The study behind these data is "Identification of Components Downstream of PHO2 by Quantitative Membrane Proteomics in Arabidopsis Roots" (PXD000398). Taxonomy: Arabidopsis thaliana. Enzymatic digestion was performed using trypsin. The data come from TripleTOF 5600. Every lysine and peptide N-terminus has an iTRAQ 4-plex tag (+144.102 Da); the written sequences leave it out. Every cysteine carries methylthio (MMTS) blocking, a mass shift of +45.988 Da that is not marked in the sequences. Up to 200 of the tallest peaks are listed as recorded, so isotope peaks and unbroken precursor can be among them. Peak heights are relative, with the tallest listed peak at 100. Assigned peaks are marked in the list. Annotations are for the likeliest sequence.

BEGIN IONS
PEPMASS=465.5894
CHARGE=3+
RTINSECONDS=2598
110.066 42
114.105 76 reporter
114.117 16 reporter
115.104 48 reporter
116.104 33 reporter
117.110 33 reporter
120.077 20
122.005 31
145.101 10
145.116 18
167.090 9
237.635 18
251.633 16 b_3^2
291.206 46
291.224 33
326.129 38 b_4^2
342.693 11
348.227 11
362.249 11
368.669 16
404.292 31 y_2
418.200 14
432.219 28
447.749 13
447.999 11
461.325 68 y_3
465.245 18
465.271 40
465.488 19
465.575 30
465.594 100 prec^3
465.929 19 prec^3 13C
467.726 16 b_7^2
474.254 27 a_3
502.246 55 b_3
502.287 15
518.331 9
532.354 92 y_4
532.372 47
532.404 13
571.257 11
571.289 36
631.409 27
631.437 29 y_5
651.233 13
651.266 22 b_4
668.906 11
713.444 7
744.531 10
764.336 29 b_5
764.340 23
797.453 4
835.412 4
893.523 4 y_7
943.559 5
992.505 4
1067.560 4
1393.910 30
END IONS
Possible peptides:
  YGHCLVAGLK (confidence 0.99)
Calculated mass: 1393.7454 Da; Intensity explained: 51%; Neutral mass: 1393.746 Da